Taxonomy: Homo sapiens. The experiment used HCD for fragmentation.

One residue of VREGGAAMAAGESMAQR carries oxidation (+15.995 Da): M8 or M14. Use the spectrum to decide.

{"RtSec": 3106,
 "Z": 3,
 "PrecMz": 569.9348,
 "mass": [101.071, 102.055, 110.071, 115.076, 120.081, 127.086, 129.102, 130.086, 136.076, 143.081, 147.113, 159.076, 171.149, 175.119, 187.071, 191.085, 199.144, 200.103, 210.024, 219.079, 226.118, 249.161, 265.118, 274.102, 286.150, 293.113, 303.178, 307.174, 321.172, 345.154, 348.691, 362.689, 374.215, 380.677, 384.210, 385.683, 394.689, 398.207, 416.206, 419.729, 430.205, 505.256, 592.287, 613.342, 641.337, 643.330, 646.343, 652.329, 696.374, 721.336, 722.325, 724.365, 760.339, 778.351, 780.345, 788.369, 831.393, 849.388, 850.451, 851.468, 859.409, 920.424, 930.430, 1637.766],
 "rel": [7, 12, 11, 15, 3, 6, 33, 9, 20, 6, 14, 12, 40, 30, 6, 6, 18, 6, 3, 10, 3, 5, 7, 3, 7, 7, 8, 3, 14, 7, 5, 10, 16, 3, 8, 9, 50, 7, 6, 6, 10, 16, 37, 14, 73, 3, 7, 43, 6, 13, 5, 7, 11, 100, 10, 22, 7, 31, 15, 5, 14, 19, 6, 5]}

The modification resides on M8; written in full, VREGGAAM(+15.99)AAGESMAQR. M8, not M14, is consistent with b8²⁺ at 394.689, y5 at 592.287 and y7 at 778.351.

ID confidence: 99%
Peak assignments:
101.071 immonium Q
102.055 immonium E
120.081 b2-NH3²⁺
143.081 internal-AA
159.076 internal-EG-CO
175.119 y1
187.071 internal-EG
191.085 internal-AM(+15.99)-CO
200.103 internal-AQ
219.079 internal-AM(+15.99)
274.102 internal-GES
286.150 y2-NH3
303.178 y2
321.172 b7²⁺
374.215 y3
380.677 y7-H2O²⁺
385.683 b8-H2O²⁺
394.689 b8²⁺
430.205 b9²⁺
505.256 y4
592.287 y5
613.342 a7
641.337 b7
721.336 y6
760.339 y7-H2O
778.351 y7
788.369 b8
849.388 y8
859.409 b9
920.424 y9